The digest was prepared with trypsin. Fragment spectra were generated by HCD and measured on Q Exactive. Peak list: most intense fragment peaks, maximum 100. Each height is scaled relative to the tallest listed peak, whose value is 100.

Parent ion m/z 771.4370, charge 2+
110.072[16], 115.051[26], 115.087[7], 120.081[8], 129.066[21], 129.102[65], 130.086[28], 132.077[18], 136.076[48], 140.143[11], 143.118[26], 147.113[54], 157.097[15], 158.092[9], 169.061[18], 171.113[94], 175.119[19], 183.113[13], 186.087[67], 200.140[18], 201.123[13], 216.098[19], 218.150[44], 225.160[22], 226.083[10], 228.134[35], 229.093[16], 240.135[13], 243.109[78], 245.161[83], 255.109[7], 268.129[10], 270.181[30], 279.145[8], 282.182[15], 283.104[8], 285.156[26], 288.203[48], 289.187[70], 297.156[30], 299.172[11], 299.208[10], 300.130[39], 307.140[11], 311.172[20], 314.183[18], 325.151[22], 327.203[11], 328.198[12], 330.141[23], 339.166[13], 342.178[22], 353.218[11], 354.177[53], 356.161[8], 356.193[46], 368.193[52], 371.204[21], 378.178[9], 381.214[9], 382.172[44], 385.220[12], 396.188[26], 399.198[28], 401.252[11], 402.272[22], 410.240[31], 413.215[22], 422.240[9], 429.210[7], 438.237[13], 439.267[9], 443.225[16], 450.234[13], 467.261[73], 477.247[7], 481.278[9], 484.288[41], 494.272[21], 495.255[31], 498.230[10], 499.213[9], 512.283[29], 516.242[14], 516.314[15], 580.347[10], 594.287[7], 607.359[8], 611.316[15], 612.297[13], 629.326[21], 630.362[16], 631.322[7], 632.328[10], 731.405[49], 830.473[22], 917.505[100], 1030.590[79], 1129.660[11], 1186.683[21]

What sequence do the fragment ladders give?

For the precursor at m/z 771.4370 in charge state 2+, the neutral mass is 1540.859 Da.

y series | from C-terminus | start H2O + H+ (19.018):
y1 147.113: +128.095 = K
y2 218.150: +71.037 = A
y3 289.187: +71.037 = A
y4 402.272: +113.085 = L/I
y5 516.314: +114.042 = N
y6 630.362: +114.048 = N
y7 731.405: +101.043 = T
y8 830.473: +99.068 = V
y9 917.505: +87.032 = S
y10 1030.590: +113.085 = L/I
y11 1129.660: +99.070 = V
y12 1186.683: +57.023 = G
What remains between the final y ion and the whole peptide (MH+)? 355.18 = an unassigned stretch

The b series is read from the N-terminus and starts from a proton (1.007):
b2 171.113: +170.106 = a gap that may be A + V, or G + L/I (this step gives no order)
b3 228.134: +57.021 = G
b4 356.193: +128.059 = Q
b5 413.215: +57.022 = G
b6 512.283: +99.068 = V

Result: [gap 170.106]GQGVLSVTNNLAAK, incomplete where a mass is shown. Mass does not tell L from I, so L stands for either.

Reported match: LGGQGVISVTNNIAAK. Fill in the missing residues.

LG accounts for the 170.106 gap (calc. 170.106).
The peptide's calculated mass is 1540.857 Da.

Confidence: 0.99
Explained peaks:
- y9, 917.505
- b2, 171.113
- y10, 1030.590
- internal-GGQ, 243.109
- y3, 289.187
- y1-H2O, 129.102
- y1, 147.113
- y7, 731.405
- b4, 356.193
- y2, 218.150
- a6, 484.288
- internal-GGQG, 300.130
- b3, 228.134
- b6-NH3, 495.255
- internal-GVI, 270.181
- b6, 512.283
- y1-NH3, 130.086
- b5-NH3, 396.188
- a2, 143.118
- internal-QGV, 285.156
- internal-TNN, 330.141
- internal-NNI, 342.178
- b5, 413.215
- y4, 402.272
- y8, 830.473
- b6-H2O, 494.272
- y12, 1186.683
- a3, 200.140
- y6, 630.362
- internal-TNNI, 443.225
- y5, 516.314
- b4-NH3, 339.166
- y2-NH3, 201.123
- a4, 328.198
- a5, 385.220
- internal-NIA, 299.172
- y11, 1129.660
- b7-H2O, 607.359
- internal-VTNN, 429.210